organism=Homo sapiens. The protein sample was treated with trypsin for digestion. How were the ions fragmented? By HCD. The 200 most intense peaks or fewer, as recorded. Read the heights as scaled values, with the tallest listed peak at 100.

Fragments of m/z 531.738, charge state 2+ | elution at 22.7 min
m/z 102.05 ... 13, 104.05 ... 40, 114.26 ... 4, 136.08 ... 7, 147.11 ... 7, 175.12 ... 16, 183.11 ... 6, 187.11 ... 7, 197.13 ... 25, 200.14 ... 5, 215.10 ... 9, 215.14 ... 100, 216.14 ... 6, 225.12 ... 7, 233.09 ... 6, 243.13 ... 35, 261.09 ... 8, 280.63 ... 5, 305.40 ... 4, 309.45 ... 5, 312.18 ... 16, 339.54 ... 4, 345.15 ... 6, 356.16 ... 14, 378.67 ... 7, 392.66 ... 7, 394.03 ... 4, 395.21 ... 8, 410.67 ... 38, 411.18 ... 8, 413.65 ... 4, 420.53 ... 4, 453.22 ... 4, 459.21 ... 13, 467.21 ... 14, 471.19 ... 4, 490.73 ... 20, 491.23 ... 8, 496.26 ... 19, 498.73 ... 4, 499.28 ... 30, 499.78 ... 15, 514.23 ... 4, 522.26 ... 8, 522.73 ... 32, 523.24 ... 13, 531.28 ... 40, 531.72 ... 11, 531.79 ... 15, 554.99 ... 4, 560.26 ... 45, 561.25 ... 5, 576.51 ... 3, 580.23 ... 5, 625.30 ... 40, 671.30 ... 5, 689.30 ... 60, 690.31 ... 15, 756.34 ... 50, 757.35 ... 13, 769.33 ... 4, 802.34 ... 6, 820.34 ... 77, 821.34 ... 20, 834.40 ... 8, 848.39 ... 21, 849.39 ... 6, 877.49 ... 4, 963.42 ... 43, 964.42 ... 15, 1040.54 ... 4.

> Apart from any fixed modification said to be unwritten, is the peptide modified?
The answer is yes: oxidation on M6.

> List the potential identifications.
ELMETM(+15.99)HR
Assignment confidence: 0.99
Alternatives: nothing close

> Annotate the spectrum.
175.12 (y_1); 312.18 (y_2); 459.21 (y_3); 560.26 (y_4); 280.63 (y_4^2); 689.30 (y_5); 345.15 (y_5^2); 820.34 (y_6); 410.67 (y_6^2); 467.21 (y_7^2); 243.13 (b_2); 395.21 (y_3-CH4SO); 496.26 (y_4-CH4SO); 625.30 (y_5-CH4SO); 756.34 (y_6-CH4SO); 225.12 (b_2-H2O); 356.16 (b_3-H2O); 102.05 (a_1); 215.14 (a_2); 522.73 (p-H2O^2); 233.09 (int. ME-CO); 261.09 (int. ME); 104.05 (imm. M); 216.14 (a_2+i); 411.18 (y_6^2+i); 523.24 (p-H2O^2+i); 690.31 (y_5+i); 757.35 (y_6-CH4SO+i); 821.34 (y_6+i)